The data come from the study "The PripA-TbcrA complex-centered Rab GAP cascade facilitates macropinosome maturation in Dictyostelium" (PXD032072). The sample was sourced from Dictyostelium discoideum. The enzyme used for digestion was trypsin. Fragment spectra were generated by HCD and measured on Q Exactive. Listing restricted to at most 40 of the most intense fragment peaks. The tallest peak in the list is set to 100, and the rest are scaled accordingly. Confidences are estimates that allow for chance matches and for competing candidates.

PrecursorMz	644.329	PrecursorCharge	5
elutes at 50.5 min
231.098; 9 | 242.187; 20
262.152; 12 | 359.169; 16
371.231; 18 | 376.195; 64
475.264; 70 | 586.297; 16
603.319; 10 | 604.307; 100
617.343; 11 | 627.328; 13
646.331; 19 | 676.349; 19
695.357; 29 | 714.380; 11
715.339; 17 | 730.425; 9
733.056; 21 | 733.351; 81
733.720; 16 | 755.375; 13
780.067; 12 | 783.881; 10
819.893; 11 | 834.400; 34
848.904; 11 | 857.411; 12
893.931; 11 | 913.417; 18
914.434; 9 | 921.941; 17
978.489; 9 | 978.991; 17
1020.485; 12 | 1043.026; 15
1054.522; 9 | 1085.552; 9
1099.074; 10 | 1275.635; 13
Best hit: none found